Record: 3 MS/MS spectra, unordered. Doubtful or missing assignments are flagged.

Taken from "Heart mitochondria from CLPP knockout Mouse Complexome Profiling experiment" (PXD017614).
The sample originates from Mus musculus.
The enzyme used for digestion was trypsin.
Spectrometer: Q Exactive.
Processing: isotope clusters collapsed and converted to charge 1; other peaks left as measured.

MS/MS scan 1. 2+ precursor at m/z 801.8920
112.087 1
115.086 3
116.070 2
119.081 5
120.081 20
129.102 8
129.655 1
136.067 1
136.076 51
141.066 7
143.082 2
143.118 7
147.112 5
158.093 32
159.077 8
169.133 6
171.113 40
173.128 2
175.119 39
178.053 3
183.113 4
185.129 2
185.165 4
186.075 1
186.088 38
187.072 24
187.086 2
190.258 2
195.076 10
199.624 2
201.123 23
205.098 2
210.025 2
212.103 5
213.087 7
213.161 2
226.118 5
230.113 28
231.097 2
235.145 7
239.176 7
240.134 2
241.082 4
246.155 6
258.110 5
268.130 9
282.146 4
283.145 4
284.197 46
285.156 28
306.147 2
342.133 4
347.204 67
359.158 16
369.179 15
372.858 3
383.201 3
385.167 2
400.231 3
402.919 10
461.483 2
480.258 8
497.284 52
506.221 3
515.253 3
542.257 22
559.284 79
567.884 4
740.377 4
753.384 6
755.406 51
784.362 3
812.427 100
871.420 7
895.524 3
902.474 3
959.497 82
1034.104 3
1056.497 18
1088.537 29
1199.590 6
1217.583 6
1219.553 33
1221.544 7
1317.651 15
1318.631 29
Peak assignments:
175.119,y1+ +R
246.155,y2+ +A
347.204,y3+ +T
559.284,y5+ +PD
755.406,y7+ +PV
812.427,y8+ +G
959.497,y9+ +F
1088.537,y10+ +E
1217.583,y11+ +Q[+0.9840]
1318.631,y12+ +T
186.088,b2+ +NA
285.156,b3+ +V
542.257,y5-NH3+
268.130,b3-NH3+
369.179,b4-NH3+
158.093,a2+
143.118,int(AV-CO)
171.113,int(AV)
173.128,int(VT-CO)
183.113,int(VT-H2O)
201.123,int(VT)
205.098,int(FG)
213.087,int(PD)
231.097,int(TQ[+0.9840])
112.087,imm(R-NH3)
120.081,imm(F)
Top candidate: NAVTQ[+0.9840]EFGPVPDTAR, confident
Molecular formula: C69H107N19O25 | Precursor error: +0.6 ppm | Explained intensity: 60% | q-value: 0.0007 | Order not shown by the fragments: N1-A2, P9-V10, P11-D12

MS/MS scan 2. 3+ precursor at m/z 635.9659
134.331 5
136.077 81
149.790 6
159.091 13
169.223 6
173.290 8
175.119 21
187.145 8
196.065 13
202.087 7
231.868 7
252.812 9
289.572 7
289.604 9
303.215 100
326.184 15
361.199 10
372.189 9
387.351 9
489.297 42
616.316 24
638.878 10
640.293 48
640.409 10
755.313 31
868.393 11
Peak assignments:
303.215,y2+ +RK
489.297,y3+ +W
640.293,y4+ +C[+47.9847]
755.313,y5+ +D
868.393,y6+ +L
372.189,b4+
616.316,b6+ +IM
136.077,imm(Y)
159.091,imm(W)
Top candidate: KGADIMYTGTLDC[+47.9847]WRK, unlikely

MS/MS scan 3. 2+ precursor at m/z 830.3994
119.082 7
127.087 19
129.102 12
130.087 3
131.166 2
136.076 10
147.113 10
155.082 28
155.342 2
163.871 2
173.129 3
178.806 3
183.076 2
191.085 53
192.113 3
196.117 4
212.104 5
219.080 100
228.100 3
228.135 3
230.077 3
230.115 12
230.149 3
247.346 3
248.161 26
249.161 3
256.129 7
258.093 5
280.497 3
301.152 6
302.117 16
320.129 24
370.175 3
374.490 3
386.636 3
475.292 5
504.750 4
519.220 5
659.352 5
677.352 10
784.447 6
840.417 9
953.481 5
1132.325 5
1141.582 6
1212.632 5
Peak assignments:
147.113,y1+ +K
248.161,y2+ +T
475.292,y4+ +NI
677.352,y6+ +SN[+0.9840]
840.417,y7+ +Y
953.481,y8+ +L
1141.582,y10+ +ST
1212.632,y11+ +A
219.080,b2+ +M[+15.9949]A
320.129,b3+ +T
519.220,b5+ +QA
129.102,y1-H2O+
130.087,y1-NH3+
230.149,y2-H2O+
659.352,y6-H2O+
155.082,b2-CH4SO+
256.129,b3-CH4SO+
302.117,b3-H2O+
191.085,a2+
212.104,int(TQ-H2O)
228.135,int(NI)
230.077,int(N[+0.9840]N)
230.115,int(TQ)
301.152,int(ATQ)
136.076,imm(Y)
Top candidate: M[+15.9949]ATQASTLYSN[+0.9840]NITK, probable
Molecular formula: C69H114N18O27S | Precursor error: +1.3 ppm | Explained intensity: 81% | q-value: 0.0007 | Order not shown by the fragments: M1-A2, S6-T7, S10-N11, N12-I13